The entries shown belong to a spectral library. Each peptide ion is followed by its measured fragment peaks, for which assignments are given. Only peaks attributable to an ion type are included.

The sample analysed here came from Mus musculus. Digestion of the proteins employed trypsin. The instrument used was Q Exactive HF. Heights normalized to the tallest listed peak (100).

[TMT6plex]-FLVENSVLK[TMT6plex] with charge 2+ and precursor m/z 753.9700
[102.056,7.0] imm. E
[120.081,11.3] imm. F
[230.171,100.0] cleaved tag
[349.244,13.7] a1
[376.276,48.1] y1
[377.239,31.8] b1
[462.329,6.8] a2
[489.361,26.3] y2
[490.324,25.9] b2
[561.398,3.2] a3
[588.428,2.9] y3
[589.392,10.9] b3
[675.462,6.2] y4
[718.433,8.5] b4
[789.505,4.9] y5
[804.484,1.7] a5
[832.476,8.7] b5
[891.517,2.8] a6
[900.536,1.7] y6-H2O
[901.504,3.5] b6-H2O
[918.546,4.9] y6
[919.509,7.0] b6
[990.583,1.8] a7
[1000.570,1.8] b7-H2O
[1017.618,3.5] y7
[1018.582,3.4] b7
[1130.699,1.9] y8
Confidence: 0.99

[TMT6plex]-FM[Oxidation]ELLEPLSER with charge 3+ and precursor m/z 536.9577
[102.055,45.5] imm. E
[112.088,4.0] imm. R-NH3
[120.081,37.4] imm. F
[158.093,10.3] y1-NH3
[175.119,44.6] y1
[230.170,87.9] cleaved tag
[301.169,4.3] y5 2+
[304.161,7.7] y2
[349.243,15.1] a1
[374.167,13.9] y3-NH3
[377.238,37.3] b1
[391.194,25.5] y3
[460.276,12.9] b2-CH4SO
[504.277,22.5] y4
[524.275,33.2] b2
[583.319,3.6] y5-H2O
[584.306,9.4] y5-NH3
[589.319,54.6] b3-CH4SO
[601.331,92.4] y5
[625.323,29.6] a3
[653.317,100.0] b3
[702.404,20.1] b4-CH4SO
[712.361,10.0] y6-H2O
[730.371,15.3] y6
[738.405,11.3] a4
[766.402,25.1] b4
[843.455,14.3] y7
Confidence: 0.99

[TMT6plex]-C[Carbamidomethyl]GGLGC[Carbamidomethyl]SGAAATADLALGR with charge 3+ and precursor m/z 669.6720
[112.087,6.5] imm. R-NH3
[115.087,11.7] internal AA-CO
[133.043,27.4] imm. C(cam)
[143.082,5.8] internal AA
[145.061,7.0] internal SG
[145.097,8.4] internal AT-CO
[155.082,7.5] internal AT-H2O
[157.134,5.6] internal LA-CO
[158.093,14.4] y1-NH3
[173.092,15.6] internal AT
[175.119,41.2] y1
[185.129,8.5] internal LA
[198.087,2.8] internal SGA-H2O
[201.124,4.8] internal DL-CO
[215.114,11.4] y2-NH3
[216.098,5.7] internal SGA
[218.059,4.5] internal GC[Carbamidomethyl]
[229.119,8.2] internal DL
[230.170,47.6] cleaved tag
[232.141,17.5] y2
[288.120,11.3] internal TAD
[300.156,14.0] internal ADL
[328.198,10.6] y3-NH3
[345.225,13.0] y3
[359.156,4.9] internal ATAD
[371.190,4.5] internal ADLA
[390.201,12.2] b1
[416.262,20.1] y4
[447.221,9.6] b2
[476.249,5.6] a3
[504.244,100.0] b3
[529.346,70.9] y5
[589.333,29.6] a4
[617.329,80.5] b4
[644.375,27.2] y6
[646.352,5.2] a5
[674.350,90.7] b5
[715.411,27.5] y7
[806.386,15.1] a6
[816.458,39.9] y8
[834.381,19.8] b6
[869.488,10.4] y9-H2O
[887.496,41.1] y9
[893.417,7.1] a7
[921.414,9.7] b7
[950.440,2.9] a8
[958.535,23.0] y10
[978.435,26.3] b8
[1021.481,8.6] a9
[1029.569,6.1] y11
[1049.469,14.0] b9
[1086.589,7.0] y12
Confidence: 0.99

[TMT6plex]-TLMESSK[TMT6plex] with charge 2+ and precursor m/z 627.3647
[102.056,3.5] imm. E
[230.170,100.0] cleaved tag
[303.223,11.5] a1
[331.218,25.7] b1
[376.276,23.0] y1
[416.307,7.8] a2
[426.291,2.7] b2-H2O
[444.302,22.4] b2
[463.308,11.0] y2
[547.349,3.8] a3
[550.341,16.3] y3
[575.343,13.1] b3
[618.357,2.1] parent-H2O 2+
[661.374,3.3] y4-H2O
[676.391,4.3] a4
[679.385,10.0] y4
[704.386,12.8] b4
[763.426,2.4] a5
[791.419,5.5] b5
[810.425,9.6] y5
[850.452,1.7] a6
[878.447,2.3] b6
[923.509,7.9] y6
Confidence: 0.99

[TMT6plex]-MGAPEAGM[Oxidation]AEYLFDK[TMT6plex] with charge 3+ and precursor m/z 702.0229
[102.055,10.1] imm. E
[120.081,17.7] imm. F
[136.076,31.0] imm. Y
[141.102,4.5] internal AP-CO
[169.098,3.5] internal AP
[199.108,4.4] internal PE-CO
[201.087,8.8] internal EA
[205.064,7.2] internal GM[Oxidation]
[227.103,12.9] internal PE
[230.170,100.0] cleaved tag
[276.101,5.6] internal AGM[Oxidation]
[361.211,10.4] b1
[376.276,86.9] y1
[418.233,10.3] b2
[461.275,10.7] a3
[489.269,52.4] b3
[491.303,31.0] y2
[638.372,45.4] y3
[687.370,8.4] a5
[715.366,46.9] b5
[751.456,18.3] y4
[758.410,5.1] a6
[786.404,14.5] b6
[825.414,8.8] b7-H2O
[843.424,54.1] b7
[914.522,10.3] y5
[926.461,5.7] b8-CH4SO
[990.462,5.9] b8
[1190.534,3.3] b10
Confidence: 0.99